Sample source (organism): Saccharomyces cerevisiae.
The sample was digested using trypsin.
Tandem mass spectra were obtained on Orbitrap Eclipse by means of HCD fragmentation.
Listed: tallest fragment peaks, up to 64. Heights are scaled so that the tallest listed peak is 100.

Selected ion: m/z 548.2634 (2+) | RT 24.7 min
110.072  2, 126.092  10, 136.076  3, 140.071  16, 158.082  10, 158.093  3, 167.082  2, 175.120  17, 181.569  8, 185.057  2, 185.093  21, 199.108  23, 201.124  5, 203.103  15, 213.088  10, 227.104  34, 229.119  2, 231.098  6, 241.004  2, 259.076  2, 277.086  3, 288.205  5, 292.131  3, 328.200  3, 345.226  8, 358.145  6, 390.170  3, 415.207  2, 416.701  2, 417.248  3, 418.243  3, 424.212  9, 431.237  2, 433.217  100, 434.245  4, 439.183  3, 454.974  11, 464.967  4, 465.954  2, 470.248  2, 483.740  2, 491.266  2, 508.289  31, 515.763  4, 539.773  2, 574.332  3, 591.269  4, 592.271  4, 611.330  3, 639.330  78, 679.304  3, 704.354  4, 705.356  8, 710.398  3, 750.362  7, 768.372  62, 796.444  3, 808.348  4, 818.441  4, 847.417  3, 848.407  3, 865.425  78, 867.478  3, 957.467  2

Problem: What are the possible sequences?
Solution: ETPEMYK[Acetyl]R
Estimated confidence: 99%

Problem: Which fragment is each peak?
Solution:
immonium K(ac)-17	126.092
immonium Y	136.076
y1-17	158.093
y1	175.120
TP internal	199.108
a2	203.103
b2-18	213.088
PE internal	227.104
b2	231.098
y2-17	328.200
y2	345.226
PEM internal	358.145
y6-18^2	424.212
y6^2	433.217
b4-18	439.183
y7^2	483.740
y3-17	491.266
y3	508.289
y4	639.330
y5-18	750.362
y5	768.372
y6-18	847.417
y6-17	848.407
y6	865.425

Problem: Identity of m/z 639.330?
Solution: The peak at m/z 639.330 is assigned to y4, which represents the last 4 residues (MYKR), charge 1+.

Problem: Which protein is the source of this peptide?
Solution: m7GpppX diphosphatase (DCS1, Q06151), residues 137 to 144.

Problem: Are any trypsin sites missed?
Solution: Zero.